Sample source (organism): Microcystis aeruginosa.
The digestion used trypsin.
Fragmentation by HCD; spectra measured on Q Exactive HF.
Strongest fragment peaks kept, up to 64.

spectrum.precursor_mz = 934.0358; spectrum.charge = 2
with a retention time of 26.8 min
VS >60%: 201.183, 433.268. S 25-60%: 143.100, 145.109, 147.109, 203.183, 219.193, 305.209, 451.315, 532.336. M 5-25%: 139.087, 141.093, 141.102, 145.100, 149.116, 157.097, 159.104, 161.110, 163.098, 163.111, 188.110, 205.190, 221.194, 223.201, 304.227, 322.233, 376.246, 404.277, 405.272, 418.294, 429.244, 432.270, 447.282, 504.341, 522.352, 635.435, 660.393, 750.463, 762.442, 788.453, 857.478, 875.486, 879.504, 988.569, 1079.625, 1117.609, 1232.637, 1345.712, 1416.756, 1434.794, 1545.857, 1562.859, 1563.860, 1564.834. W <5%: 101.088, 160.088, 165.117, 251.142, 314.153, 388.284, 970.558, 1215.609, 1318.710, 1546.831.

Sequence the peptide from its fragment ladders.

With m/z 934.0358 and charge 2+, the precursor has a neutral mass of 1866.057 Da.

y series (read from the C-terminus; start 19.018, water plus a proton):
y1 451.315: +432.297 = K(+304.21)
y2 522.352: +71.037 = A
y3 635.435: +113.083 = L/I
y4 750.463: +115.028 = D
y5 879.504: +129.041 = E
y7 1079.625: +200.121 = a mass that would fit L/I + S, or T + V
y ion 1434.794: +355.169 = a gap, left open
From the final y ion to the whole peptide (MH+): 432.27 = Q with the terminal +304.21

From the N-terminus, the b series, with one proton (1.007) as its origin:
b1 433.268: +432.261 = Q with the terminal +304.21
b2 532.336: +99.068 = V
b3 660.393: +128.057 = Q
b4 788.453: +128.060 = Q
b5 875.486: +87.033 = S
b6 988.569: +113.083 = L/I
b7 1117.609: +129.040 = E
b8 1232.637: +115.028 = D
b9 1345.712: +113.075 = L/I
b10 1416.756: +71.044 = A
Going from the last b ion to the whole peptide (MH+ minus water): 432.30 = K(+304.21)

The peptide in the match is [iTRAQ8plex]-QVQQSIEDIAK[iTRAQ8plex], at 1866.067 Da by calculation. Caveat: nothing in these steps tells L from I.

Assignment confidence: 0.99
Fragment matches:
451.315 → y1
522.352 → y2
635.435 → y3
750.463 → y4
879.504 → y5
1079.625 → y7
1434.794 → y10
433.268 → b1
532.336 → b2
660.393 → b3
788.453 → b4
875.486 → b5
988.569 → b6
1117.609 → b7
1232.637 → b8
1345.712 → b9
1416.756 → b10
1318.710 → y9-NH3
857.478 → b5-H2O
970.558 → b6-H2O
1215.609 → b8-NH3
405.272 → a1
504.341 → a2
305.209 → cleaved tag